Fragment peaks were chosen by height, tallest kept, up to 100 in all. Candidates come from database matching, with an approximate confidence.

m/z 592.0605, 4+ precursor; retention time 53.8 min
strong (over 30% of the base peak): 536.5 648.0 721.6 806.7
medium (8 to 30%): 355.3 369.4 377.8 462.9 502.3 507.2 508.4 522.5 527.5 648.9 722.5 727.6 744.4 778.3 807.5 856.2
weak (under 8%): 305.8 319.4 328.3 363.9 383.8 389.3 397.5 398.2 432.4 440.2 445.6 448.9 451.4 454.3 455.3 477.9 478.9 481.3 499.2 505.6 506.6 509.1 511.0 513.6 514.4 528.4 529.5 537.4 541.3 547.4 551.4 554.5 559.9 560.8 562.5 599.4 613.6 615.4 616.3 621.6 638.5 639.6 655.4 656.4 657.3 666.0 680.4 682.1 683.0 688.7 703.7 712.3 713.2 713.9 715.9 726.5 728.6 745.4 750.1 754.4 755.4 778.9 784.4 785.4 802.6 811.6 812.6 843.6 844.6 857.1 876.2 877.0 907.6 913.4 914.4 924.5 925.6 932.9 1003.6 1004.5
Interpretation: GKHGFQVGLFPGHC[Carbamidomethyl]VELINQK
Confidence in the match: 99%
PTMs: carbamidomethylation on C14
Precursor error: -1.4 ppm
Bond coverage: 12 of 20
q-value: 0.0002
Precursor neutral mass: 2364.213 Da
Assignments:
ion	m/z
y3	389.3
y4	502.3
y5	615.4
y6	744.4
y7	843.6
y8	1003.6
y11^2	648.0
y12^2	721.6
y13^2	778.3
y14^2	806.7
y15^2	856.2
y19^3	727.6
b6	655.4
b7	754.4
b7^2	377.8
b9	924.5
b9^2	462.9
b10^2	536.5
b14^3	508.4
b5 or b10-H2O^2	527.5
y5+i	616.3
b6+i	656.4
y6+i	745.4
b7+i	755.4
y7+i	844.6
b9+i	925.6
y8+i	1004.5

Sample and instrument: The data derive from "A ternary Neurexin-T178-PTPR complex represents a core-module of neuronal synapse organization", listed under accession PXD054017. The study's record names Mus musculus and Rattus norvegicus. Sample details: material: brain membrane fraction; treatment: affinity purification with anti-NRX1A; method: Orbitrap Elite, CID top10. The proteins were cleaved with trypsin. Tandem mass spectra were obtained by CID. Fragment tolerance: 0.5 m/z.